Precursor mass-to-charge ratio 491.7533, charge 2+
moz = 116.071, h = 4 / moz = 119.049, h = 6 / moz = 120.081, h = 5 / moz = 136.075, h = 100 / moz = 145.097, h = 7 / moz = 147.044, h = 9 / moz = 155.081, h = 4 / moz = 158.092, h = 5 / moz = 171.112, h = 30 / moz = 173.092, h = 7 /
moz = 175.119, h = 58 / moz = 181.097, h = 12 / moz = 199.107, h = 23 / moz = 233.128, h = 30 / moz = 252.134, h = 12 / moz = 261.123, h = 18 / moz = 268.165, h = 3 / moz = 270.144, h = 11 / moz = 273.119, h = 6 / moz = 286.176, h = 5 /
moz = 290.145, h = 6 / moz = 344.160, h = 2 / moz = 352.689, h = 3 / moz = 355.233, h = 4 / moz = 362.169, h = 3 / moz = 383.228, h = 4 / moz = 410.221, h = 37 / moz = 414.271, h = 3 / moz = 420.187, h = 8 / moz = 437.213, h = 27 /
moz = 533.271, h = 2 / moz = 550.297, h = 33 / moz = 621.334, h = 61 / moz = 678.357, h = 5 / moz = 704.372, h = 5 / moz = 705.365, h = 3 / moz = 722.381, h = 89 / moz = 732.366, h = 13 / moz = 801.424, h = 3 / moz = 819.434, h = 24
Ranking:
#1 YPTALFDR | 0.99
Mods: none
Monoisotopic mass: 981.4920 Da
Mass error: +0.1 ppm
Cleavages seen: 7 of 7
Neutral mass: 981.492 Da
Order not fixed by the main ion series: none
Marked peaks: 136.075 (immonium Y), 722.381 (y6), 621.334 (y5), 175.119 (y1), 410.221 (y7 2+), 550.297 (y4), 171.112 (PT-CO internal), 233.128 (a2), 437.213 (y3), 819.434 (y7), 199.107 (PT internal), 261.123 (b2), 181.097 (PT-H2O internal), 252.134 (PTA-H2O internal), 270.144 (PTA internal), 420.187 (y3-NH3), 173.092 (TA internal), 145.097 (TA-CO internal), 273.119 (y2-NH3), 290.145 (y2), 704.372 (y6-H2O), 120.081 (immonium F), 286.176 (TAL internal), 158.092 (y1-NH3), 155.081 (TA-H2O internal), 383.228 (PTAL internal), 352.689 (y6-H2O 2+), 362.169 (b3), 268.165 (TAL-H2O internal), 801.424 (y7-H2O), 344.160 (b3-H2O), 533.271 (y4-NH3)

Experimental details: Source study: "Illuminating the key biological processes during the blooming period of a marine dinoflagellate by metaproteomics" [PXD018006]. Sampled organism(s): Prorocentrum donghaiense. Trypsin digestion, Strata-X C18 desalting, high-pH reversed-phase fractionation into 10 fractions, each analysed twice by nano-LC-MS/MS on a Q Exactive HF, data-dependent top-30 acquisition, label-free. Sample conditions: material: cells (field phytoplankton); setting: coastal sea, dinoflagellate bloom area; extract: tryptic peptides, high-pH reversed-phase fraction. The digestion used trypsin. These are HCD spectra acquired on Q Exactive HF.